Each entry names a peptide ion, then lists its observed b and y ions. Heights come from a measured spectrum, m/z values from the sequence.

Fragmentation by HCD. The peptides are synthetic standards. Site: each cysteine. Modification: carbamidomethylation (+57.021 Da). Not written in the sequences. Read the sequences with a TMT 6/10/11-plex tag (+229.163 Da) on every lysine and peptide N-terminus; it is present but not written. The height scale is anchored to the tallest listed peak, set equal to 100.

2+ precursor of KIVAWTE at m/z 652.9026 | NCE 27
(528.852 100) [b5^2]
(579.376 91) [b6^2]
(435.812 74) [b4^2]
(249.108 23) [y2]
(870.618 9) [b4]
(435.187 7) [y3]
(587.428 5) [b1]
(799.581 5) [b3]
(1056.697 5) [b5]
(148.060 4) [y1]
(700.512 4) [b2]
(506.225 1) [y4]

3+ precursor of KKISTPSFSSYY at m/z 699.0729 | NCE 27
(876.037 100) [b10^2]
(345.145 50) [y2]
(832.521 46) [b9^2]
(182.081 41) [y1]
(789.005 28) [b8^2]
(623.429 27) [b5^2]
(957.569 24) [b11^2]
(715.471 18) [b7^2]
(572.905 7) [b4^2]
(529.389 5) [b3^2]
(432.177 4) [y3]
(472.847 3) [b2^2]
(519.209 3) [y4]
(850.362 3) [y7]
(294.218 1) [b1^2]

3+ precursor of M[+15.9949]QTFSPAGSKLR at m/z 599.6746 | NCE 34
(175.119 100) [y1]
(479.306 100) [y7^2]
(596.356 100) [y9^2]
(710.909 50) [y11^2]

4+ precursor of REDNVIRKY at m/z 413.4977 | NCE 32
(315.674 100) [b3^2]
(511.321 76) [y6^2]
(404.766 32) [y4^2]
(422.230 32) [b5^2]
(539.339 27) [y2]
(454.300 23) [y5^2]
(372.696 18) [b4^2]
(568.835 12) [y7^2]
(182.081 11) [y1]
(478.772 9) [b6^2]
(348.224 8) [y3^2]
(371.551 7) [b7^3]
(193.639 6) [b1^2]
(633.356 6) [y8^2]
(258.161 4) [b2^2]
(843.452 4) [b5]
(556.822 3) [b7^2]
(630.341 3) [b3]
(744.384 3) [b4]